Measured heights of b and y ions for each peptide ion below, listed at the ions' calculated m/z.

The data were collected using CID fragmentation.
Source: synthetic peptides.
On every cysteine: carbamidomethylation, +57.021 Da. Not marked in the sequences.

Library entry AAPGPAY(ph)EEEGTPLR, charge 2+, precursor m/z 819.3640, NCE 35
385.256 20 y3
543.325 10 y5
671.290 20 y11(2+)
748.327 999 y13(2+)
783.845 10 y14(2+)
801.410 50 y7

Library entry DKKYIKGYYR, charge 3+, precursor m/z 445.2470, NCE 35
175.119 65 y1
244.129 65 b2
324.689 22 b5(2+)
338.182 87 y2
343.685 152 y5(2+)
372.224 43 b3
388.737 456 b6(2+)
400.227 109 y6(2+)
417.248 109 b7(2+)
481.758 391 y7(2+)
498.779 22 b8(2+)
501.246 109 y3
535.287 43 b4
545.806 782 y8(2+)
558.267 999 y4
580.311 65 b9(2+)
609.853 22 y9(2+)
648.372 152 b5
686.362 109 y5
799.446 43 y6
962.509 22 y7

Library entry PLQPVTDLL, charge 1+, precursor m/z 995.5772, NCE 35
339.203 180 b3
436.255 20 b4
461.261 30 y4
535.324 180 b5
636.372 140 b6
657.382 999 y6
751.398 490 b7
785.440 140 y7
864.483 959 b8

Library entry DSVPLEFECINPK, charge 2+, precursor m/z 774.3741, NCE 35
244.166 30 y2
358.208 40 y3
512.271 10 b5
623.810 999 y10(2+)
631.323 40 y5
641.314 30 b6
673.345 70 y11(2+)
716.861 130 y12(2+)
760.366 40 y6
907.434 70 y7
917.425 20 b8
1036.477 40 y8
1190.540 50 b10
1246.614 200 y10
1304.583 80 b11

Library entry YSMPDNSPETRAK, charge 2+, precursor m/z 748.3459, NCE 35
251.103 40 b2
351.201 30 y6(2+)
374.251 30 y3
382.143 30 b3
451.738 140 y8(2+)
475.299 190 y4
479.196 20 b4
509.252 30 y9(2+)
557.778 999 y10(2+)
594.223 120 b5
604.341 20 y5
623.298 440 y11(2+)
639.775 10 b11(2+)
666.814 200 y12(2+)
675.293 70 b12(2+)
701.394 370 y6
708.266 60 b6
788.426 150 y7
795.298 40 b7
902.469 450 y8
1017.496 90 y9
1021.393 50 b9
1114.549 599 y10
1245.589 20 y11
1278.542 30 b11
1332.621 10 y12
1349.579 70 b12

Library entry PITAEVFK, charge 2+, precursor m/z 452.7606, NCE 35
147.113 10 y1
211.144 210 b2
294.181 40 y2
312.192 40 b3
393.250 40 y3
512.271 20 b5
522.292 20 y4
593.329 100 y5
611.340 20 b6
694.377 999 y6
758.408 20 b7
807.461 100 y7

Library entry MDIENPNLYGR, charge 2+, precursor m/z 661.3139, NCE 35
232.140 100 y2
247.075 60 b2
360.159 110 b3
395.204 270 y3
417.217 20 y7(2+)
489.201 210 b4
508.288 50 y4
538.280 130 y9(2+)
595.794 30 y10(2+)
603.244 410 b5
622.331 30 y5
700.297 20 b6
719.383 999 y6
814.340 30 b7
833.426 609 y7
927.424 150 b8
962.469 350 y8
1075.553 110 y9
1090.487 110 b9
1147.509 10 b10
1190.580 30 y10

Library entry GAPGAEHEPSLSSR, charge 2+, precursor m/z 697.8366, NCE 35
349.183 10 y3
483.220 10 b6
556.770 20 y10(2+)
620.279 40 b7
633.807 999 y12(2+)
646.352 190 y6
669.326 20 y13(2+)
749.321 100 b8
775.394 70 y7
912.453 110 y8
1041.496 40 y9
1046.490 10 b11
1169.555 20 y11

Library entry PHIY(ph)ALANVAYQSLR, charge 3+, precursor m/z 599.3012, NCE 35
175.119 20 y1
288.203 60 y2
296.120 10 b4(2+)
331.639 10 b5(2+)
333.682 60 y5(2+)
369.201 40 y6(2+)
375.235 160 y3
388.181 30 b6(2+)
418.735 70 y7(2+)
423.699 40 b7(2+)
475.756 50 y8(2+)
480.721 220 b8(2+)
503.294 190 y4
511.275 40 y9(2+)
530.255 999 b9(2+)
565.773 899 b10(2+)
567.817 160 y10(2+)
647.305 140 b11(2+)
662.270 20 b5
666.357 470 y5
711.334 170 b12(2+)
737.394 569 y6
754.850 140 b13(2+)
775.354 50 b6
781.392 20 y13(2+)
811.392 80 b14(2+)
836.462 30 y7
846.391 50 b7
849.922 20 y14(2+)
950.505 20 y8
960.434 200 b8
1059.502 40 b9
1130.539 40 b10

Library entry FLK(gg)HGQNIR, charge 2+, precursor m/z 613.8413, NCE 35
175.119 10 y1
261.160 40 b2
288.203 40 y2
362.696 30 y6(2+)
402.246 90 y3
483.765 899 y7(2+)
503.298 579 b3
526.785 40 b8(2+)
530.305 70 y4
540.307 230 y8(2+)
587.326 689 y5
640.357 240 b4
697.378 50 b5
724.385 999 y6
825.437 60 b6
939.480 40 b7
966.523 160 y7
1052.564 110 b8
1079.607 20 y8

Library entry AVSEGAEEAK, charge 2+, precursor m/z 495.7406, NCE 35
171.113 160 b2
218.150 20 y2
258.145 30 b3
274.140 10 y5(2+)
347.193 30 y3
387.187 80 b4
410.688 220 y8(2+)
444.209 30 b5
460.222 80 y9(2+)
476.235 70 y4
515.246 10 b6
547.272 60 y5
604.294 230 y6
644.289 30 b7
733.336 80 y7
773.331 40 b8
820.368 999 y8
844.368 40 b9

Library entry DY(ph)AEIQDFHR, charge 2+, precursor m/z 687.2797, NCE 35
312.178 130 y2
351.670 10 y5(2+)
359.064 420 b2
408.212 30 y6(2+)
430.101 280 b3
459.246 430 y3
508.251 270 y8(2+)
559.144 669 b4
574.273 619 y4
629.766 430 y9(2+)
672.228 310 b5
702.332 999 y5
800.286 70 b6
815.416 669 y6
915.313 90 b7
944.458 280 y7
1015.496 250 y8
1062.382 50 b8
1199.441 170 b9

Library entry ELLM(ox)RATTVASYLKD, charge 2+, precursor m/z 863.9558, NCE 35
262.140 166 y2
375.224 166 y3
516.281 83 b9(2+)
538.287 166 y4
551.800 166 b10(2+)
595.316 83 b11(2+)
625.319 333 y5
659.354 166 b5
676.848 83 b12(2+)
686.350 166 y12(2+)
696.356 583 y6
730.392 83 b6
733.390 500 b13(2+)
742.893 83 y13(2+)
795.425 166 y7
797.437 333 b14(2+)
799.435 416 y14(2+)
831.439 250 b7
896.472 166 y8
932.487 83 b8
997.520 83 y9
1031.555 666 b9
1102.593 500 b10
1189.625 250 b11
1352.688 583 b12
1465.772 999 b13

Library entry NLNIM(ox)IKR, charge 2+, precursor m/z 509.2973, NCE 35
175.119 267 y1
228.134 352 b2
282.170 28 y4(2+)
303.214 197 y2
338.712 56 y5(2+)
342.177 211 b3
395.734 689 y6(2+)
416.298 239 y3
422.241 84 b7(2+)
452.276 788 y7(2+)
455.261 155 b4
563.333 478 y4
602.297 84 b5
676.417 450 y5
715.381 113 b6
790.460 999 y6
843.476 84 b7
903.544 28 y7